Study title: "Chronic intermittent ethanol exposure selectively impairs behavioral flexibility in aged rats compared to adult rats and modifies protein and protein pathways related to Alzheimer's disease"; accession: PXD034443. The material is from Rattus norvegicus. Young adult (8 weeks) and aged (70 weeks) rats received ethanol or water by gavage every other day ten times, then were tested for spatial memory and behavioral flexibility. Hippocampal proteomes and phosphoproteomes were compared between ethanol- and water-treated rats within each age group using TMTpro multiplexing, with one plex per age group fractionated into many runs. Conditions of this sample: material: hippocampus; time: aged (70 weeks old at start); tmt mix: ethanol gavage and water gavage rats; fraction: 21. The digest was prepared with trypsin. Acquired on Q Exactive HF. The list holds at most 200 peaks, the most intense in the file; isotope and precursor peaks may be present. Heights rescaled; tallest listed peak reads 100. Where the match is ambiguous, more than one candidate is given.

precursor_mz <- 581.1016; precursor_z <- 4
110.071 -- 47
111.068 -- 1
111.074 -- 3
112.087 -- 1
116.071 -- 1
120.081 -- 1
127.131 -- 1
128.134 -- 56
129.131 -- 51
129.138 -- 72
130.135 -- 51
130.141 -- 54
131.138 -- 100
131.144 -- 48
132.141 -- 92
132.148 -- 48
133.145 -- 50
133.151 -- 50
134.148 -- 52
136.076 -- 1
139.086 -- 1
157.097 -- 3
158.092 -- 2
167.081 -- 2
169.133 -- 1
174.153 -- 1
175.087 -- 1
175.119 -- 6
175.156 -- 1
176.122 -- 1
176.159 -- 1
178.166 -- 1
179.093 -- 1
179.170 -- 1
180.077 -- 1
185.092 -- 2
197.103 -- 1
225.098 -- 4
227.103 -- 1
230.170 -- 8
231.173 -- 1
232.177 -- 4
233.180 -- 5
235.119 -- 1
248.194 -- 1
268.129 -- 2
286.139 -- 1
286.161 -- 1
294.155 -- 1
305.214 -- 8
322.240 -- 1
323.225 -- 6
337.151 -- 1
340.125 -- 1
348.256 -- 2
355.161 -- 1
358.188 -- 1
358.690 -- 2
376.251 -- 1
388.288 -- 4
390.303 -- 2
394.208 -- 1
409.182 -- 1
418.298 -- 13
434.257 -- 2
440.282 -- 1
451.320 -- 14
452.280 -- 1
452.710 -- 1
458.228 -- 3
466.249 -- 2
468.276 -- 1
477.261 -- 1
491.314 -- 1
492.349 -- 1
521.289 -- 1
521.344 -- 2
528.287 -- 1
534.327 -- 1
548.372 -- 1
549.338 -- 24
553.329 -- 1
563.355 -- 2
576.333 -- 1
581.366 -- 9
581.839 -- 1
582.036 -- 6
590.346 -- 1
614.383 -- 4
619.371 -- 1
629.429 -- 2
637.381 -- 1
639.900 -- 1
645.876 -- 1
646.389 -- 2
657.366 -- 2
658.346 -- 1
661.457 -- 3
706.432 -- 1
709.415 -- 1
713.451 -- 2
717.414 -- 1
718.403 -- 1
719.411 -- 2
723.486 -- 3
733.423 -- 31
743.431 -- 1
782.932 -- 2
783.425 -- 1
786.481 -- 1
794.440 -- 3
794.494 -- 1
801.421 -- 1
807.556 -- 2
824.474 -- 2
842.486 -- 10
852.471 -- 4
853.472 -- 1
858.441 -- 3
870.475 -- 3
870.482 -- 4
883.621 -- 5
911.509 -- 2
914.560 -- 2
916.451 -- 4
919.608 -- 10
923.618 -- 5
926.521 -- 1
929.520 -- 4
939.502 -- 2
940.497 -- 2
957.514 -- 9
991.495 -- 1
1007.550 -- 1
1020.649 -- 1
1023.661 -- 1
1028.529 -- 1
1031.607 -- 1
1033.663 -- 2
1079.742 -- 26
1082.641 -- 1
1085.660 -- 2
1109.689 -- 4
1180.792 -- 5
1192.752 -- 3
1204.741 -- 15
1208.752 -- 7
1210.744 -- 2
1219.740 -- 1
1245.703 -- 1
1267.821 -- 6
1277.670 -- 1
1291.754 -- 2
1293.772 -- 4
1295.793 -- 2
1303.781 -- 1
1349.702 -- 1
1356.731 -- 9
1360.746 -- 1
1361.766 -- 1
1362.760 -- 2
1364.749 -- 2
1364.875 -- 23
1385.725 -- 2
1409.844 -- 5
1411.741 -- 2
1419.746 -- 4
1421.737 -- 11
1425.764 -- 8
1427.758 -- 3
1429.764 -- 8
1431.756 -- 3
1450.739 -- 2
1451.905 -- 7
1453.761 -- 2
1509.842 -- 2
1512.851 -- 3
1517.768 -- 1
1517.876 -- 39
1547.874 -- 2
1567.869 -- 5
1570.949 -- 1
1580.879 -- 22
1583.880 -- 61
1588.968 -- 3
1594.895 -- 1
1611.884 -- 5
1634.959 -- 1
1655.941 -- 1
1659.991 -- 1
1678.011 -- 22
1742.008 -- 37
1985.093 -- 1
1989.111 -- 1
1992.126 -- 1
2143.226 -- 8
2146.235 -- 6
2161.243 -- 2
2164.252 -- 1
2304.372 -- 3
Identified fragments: [(451.320, "y1"), (883.621, "y2"), (1079.742, "y4"), (1180.792, "y5"), (1267.821, "y6"), (1364.875, "y7"), (1451.905, "y8"), (1588.968, "y9"), (418.298, "b1"), (549.338, "b2"), (646.389, "b3"), (733.423, "b4"), (870.482, "b5"), (957.514, "b6"), (1570.949, "y9-18"), (852.471, "b5-18"), (939.502, "b6-18"), (390.303, "a1"), (521.344, "a2"), (842.486, "a5"), (929.520, "a6"), (268.129, "PST-18 internal"), (286.139, "PST internal"), (409.182, "PSHS internal"), (629.429, "PVK(+304.21) internal"), (914.560, "PSTPVK(+304.21) internal"), (110.071, "Imm-H"), (305.214, "cleaved tag"), (127.131, "reporter ion"), (128.134, "reporter ion"), (129.131, "reporter ion"), (129.138, "reporter ion"), (130.135, "reporter ion"), (130.141, "reporter ion"), (131.138, "reporter ion"), (131.144, "reporter ion"), (132.141, "reporter ion"), (132.148, "reporter ion"), (133.145, "reporter ion"), (133.151, "reporter ion"), (134.148, "reporter ion"), (111.074, "Imm-H M+1"), (853.472, "b5-18 M+1"), (940.497, "b6-18 M+1")]
Putative IDs:
* (+304.21)-LMPSHSPSTPVK(+304.21)K(+304.21), 0.99
Modified residues: a TMTpro tag on the N-terminus, a TMTpro tag on K12 and a TMTpro tag on K13
Chemical formula: C86[13C]21H180N20[15N]6O27S
Mass error: +0.6 ppm
Observed mass: 2320.377 Da